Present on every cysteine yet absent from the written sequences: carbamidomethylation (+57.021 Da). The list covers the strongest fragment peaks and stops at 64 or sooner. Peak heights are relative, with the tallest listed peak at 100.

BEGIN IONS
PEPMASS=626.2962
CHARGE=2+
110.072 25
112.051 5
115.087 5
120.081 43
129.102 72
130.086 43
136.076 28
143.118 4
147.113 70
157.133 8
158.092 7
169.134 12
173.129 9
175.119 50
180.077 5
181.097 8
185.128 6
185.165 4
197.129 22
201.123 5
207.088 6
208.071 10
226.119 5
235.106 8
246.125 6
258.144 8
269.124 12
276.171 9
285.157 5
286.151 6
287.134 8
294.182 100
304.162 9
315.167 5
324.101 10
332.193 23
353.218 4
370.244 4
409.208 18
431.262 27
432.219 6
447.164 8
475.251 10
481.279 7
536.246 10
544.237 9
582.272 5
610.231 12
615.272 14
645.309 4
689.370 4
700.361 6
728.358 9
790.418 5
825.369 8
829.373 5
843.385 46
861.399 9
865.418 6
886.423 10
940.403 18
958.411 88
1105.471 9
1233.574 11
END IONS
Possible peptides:
1. EREEALDN[Deamidated]FK: 99%
Mods: deamidation on N8
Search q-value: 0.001
Stretches of unproven order: E1-R2
Matched peaks: F immonium (120.081) | y1-H2O (129.102) | y1-NH3 (130.086) | y1 (147.113) | internal-AL-CO (157.133) | internal-AL (185.128) | b2-NH3 (269.124) | y2-H2O (276.171) | b2 (286.151) | y2 (294.182) | y3 (409.208) | b4 (544.237) | b5 (615.272) | a6 (700.361) | b6 (728.358) | b7-H2O (825.369) | b7 (843.385) | b8-H2O (940.403) | b8 (958.411) | b9 (1105.471)

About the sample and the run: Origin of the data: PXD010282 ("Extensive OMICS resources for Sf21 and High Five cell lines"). The study's record names Spodoptera frugiperda and Trichoplusia ni. The sample: strain: Sf21; material: cells; extract: tryptic peptides, high pH reversed-phase prefractionated; method: MaxQuant Andromeda peak list, HCD FTMS. Proteolytic enzyme: trypsin. The software merged each recognised isotope cluster into one peak at charge 1.